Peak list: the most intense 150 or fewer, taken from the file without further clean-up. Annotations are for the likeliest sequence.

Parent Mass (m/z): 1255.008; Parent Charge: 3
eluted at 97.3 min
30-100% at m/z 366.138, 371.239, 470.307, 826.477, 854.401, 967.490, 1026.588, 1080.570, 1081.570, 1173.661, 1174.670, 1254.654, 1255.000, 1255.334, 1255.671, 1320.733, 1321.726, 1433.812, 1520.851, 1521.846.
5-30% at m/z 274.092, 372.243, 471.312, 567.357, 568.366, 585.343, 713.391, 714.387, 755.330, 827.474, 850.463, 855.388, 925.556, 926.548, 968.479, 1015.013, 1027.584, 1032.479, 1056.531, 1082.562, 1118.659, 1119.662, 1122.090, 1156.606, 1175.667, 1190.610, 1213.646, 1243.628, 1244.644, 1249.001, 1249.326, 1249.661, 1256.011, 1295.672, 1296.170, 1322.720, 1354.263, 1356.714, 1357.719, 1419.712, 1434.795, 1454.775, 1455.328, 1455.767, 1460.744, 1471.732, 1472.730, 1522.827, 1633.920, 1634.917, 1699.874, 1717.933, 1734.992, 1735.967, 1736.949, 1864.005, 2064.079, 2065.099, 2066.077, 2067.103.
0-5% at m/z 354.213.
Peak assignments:
y3 +PVR	371.239
y4 +V	470.307
y5 +D	585.343
y6 +Q	713.391
y7 +L	826.477
y8 +V	925.556
y9 +T	1026.588
y10 +F	1173.661
y11 +F	1320.733
y12 +L	1433.812
y13 +S	1520.851
y14 +L	1633.920
y15 +T	1734.992
y16 +Q(+0.98)	1864.005
y18 +SN	2065.099
b7	755.330
b8 +V	854.401
b9 +L	967.490
b10 +I	1080.570
b11 +Y	1243.628
b12 +L	1356.714
b13 +D	1471.732
b18++	1015.013
b20++ +TL	1122.090
b23++ +SLF	1295.672
b25++ +FT	1419.712
y3-NH3	354.213
y15-NH3	1717.933
b19-H2O++	1056.531
b21-H2O++	1156.606
b26-NH3++	1460.744
prec-H2O+++	1249.001
prec-NH3+++	1249.326
prec+++	1255.000
y3 13C	372.243
y4 13C	471.312
y7 13C	827.474
y9 13C	1027.584
b10 13C	1081.570
y10 13C	1174.670
y10 13C2	1175.667
prec-NH3+++ 13C	1249.661
prec+++ 13C	1255.334
prec+++ 13C2	1255.671
prec+++ 13C3	1256.011
b23++ 13C	1296.170
y11 13C	1321.726
y11 13C2	1322.720
b12 13C	1357.719
b13 13C	1472.730
y13 13C	1521.846
y14 13C	1634.917
Suggested sequence: TEVSSNHVLIYLDKVSNQ(+0.98)TLSLFFTVLQDVPVR
Confidence: 0.55
Close rivals: TEVSSNHVLIYLDKVSN(+0.98)QTLSLFFTVLQDVPVR (prob. 0.25); TEVSSNHVLIYLDKVSNQTLSLFFTVLQDVPVR via the M+1 peak (prob. 0.10)
Taxon: Homo sapiens
Precursor neutral mass: 3762.002 Da

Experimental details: The sample analysed here came from Homo sapiens. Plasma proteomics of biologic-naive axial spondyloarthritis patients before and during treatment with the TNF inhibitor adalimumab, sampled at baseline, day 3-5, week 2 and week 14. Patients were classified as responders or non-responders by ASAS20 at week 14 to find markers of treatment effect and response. Sample conditions: material: depleted plasma; treatment: adalimumab; clinical group: axial spondyloarthritis, non-responder. Digestion was done with trypsin. Instrument of acquisition: Q Exactive HF.